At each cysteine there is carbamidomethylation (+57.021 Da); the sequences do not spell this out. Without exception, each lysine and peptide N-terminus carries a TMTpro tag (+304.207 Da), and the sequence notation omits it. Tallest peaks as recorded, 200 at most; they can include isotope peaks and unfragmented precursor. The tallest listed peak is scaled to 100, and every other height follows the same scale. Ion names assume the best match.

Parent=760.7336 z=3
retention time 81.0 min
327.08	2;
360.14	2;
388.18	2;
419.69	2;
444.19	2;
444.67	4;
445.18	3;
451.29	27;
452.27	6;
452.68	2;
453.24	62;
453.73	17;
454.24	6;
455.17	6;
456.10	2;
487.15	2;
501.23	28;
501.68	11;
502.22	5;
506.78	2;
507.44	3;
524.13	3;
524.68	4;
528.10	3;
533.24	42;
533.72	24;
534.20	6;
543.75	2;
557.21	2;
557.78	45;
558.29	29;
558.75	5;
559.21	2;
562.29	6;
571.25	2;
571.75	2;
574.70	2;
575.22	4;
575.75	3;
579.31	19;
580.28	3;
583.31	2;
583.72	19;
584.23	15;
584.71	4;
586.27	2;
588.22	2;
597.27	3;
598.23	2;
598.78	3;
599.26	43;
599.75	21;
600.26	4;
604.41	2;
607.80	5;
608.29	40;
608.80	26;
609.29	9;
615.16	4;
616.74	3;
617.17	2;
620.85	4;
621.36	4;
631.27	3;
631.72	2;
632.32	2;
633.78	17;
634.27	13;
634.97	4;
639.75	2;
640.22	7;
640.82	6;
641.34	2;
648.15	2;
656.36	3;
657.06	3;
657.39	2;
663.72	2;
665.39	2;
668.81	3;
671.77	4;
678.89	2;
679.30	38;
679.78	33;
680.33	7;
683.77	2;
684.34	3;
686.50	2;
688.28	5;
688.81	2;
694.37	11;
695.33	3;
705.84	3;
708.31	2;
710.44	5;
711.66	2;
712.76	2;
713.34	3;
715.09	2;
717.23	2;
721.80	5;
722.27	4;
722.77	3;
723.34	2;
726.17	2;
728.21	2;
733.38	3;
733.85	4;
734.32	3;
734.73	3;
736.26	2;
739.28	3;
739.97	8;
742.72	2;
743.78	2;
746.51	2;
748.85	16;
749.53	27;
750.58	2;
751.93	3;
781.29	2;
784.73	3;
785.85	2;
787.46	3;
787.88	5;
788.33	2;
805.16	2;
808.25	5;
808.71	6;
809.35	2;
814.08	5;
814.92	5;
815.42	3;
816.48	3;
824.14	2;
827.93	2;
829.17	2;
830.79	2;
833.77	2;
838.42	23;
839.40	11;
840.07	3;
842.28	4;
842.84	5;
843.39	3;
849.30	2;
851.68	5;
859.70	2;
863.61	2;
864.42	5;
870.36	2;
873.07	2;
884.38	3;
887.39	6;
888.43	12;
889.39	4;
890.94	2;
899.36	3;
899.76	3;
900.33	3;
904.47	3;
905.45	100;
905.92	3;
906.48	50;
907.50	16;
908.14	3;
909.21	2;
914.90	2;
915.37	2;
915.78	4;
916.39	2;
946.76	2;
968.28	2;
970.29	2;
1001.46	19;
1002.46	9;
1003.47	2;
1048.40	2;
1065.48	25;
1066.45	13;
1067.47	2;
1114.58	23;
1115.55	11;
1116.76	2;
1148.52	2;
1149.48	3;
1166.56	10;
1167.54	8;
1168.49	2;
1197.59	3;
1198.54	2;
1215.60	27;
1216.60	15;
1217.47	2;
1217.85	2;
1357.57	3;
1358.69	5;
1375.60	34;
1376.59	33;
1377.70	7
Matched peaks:
mz,ion
451.29,y(1)
452.27,y(1) iso1
453.24,y(5)^2
501.23,b(5)^2
533.24,y(6)^2
557.78,b(6)^2
579.31,y(2)
580.28,y(2) iso1
583.72,y(7)^2
597.27,b(2)
598.23,b(2) iso1
599.26,b(7)-H2O^2
608.29,b(7)^2
679.30,b(8)-H2O^2
694.37,y(3)
695.33,y(3) iso1
710.44,b(3)
838.42,b(4)
839.40,b(4) iso1
888.43,y(5)-NH3
889.39,y(5)-NH3 iso1
905.45,y(5)
1001.46,b(5)
1002.46,b(5) iso1
1065.48,y(6)
1066.45,y(6) iso1
1114.58,b(6)
1115.55,b(6) iso1
1166.56,y(7)
1167.54,y(7) iso1
1215.60,b(7)
1216.60,b(7) iso1
1375.60,b(8)
1376.59,b(8) iso1
Candidate: YEIQYLTCPNDQK
P(correct): 99%
Modifications: only the fixed ones
Formula: C89[13C]14H160N20[15N]4O31S
Monoisotopic mass: 2279.1753 Da
Mass error: +1.6 ppm
Cleavages seen: 10 of 12
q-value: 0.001
Protein match: Beta-defensin (DEFB116, F7CK84)
Location: 54-66
Neutral mass: 2279.179 Da
Stretches of unproven order: Y1-E2, P9-N10

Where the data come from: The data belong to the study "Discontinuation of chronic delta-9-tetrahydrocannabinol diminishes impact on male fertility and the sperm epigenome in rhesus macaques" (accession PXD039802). The biological material was derived from Macaca mulatta. Conditions of this sample: run type: fraction series; material: seminal fluid; mixed conditions: pre-THC, moderate THC, heavy THC and post-discontinuation samples plus pooled reference. Digestion was done with trypsin. The spectra were recorded on Orbitrap Fusion. MS2 resolution: low (0.5 m/z tolerance).